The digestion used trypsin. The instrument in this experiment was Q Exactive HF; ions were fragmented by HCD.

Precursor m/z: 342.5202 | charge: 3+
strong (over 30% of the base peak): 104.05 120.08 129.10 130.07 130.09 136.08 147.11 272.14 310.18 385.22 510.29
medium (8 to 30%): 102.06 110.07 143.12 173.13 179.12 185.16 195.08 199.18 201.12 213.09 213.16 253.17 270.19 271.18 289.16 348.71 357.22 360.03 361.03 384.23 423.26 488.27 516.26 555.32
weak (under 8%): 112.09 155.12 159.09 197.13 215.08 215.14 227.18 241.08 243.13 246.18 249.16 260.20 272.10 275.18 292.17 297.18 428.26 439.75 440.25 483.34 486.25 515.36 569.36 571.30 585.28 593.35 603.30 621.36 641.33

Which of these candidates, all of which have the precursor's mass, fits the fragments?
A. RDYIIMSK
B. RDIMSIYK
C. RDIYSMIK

B

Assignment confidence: near certain, 99%
Fragment matches: b2 = 272.14; b3 = 385.22; imm. M = 104.05; y1 = 147.11; y1-H2O = 129.10; y2 = 310.18; imm. Y = 136.08; y4 = 510.29; y1-NH3 = 130.09; a3 = 357.22; int(SI-CO) = 173.13; int(SI) = 201.12; b4 = 516.26; y3 = 423.26; a4 = 488.27; y2-H2O = 292.17; b5 = 603.30; imm. R-NH3 = 112.09; b5-H2O = 585.28; y5 = 641.33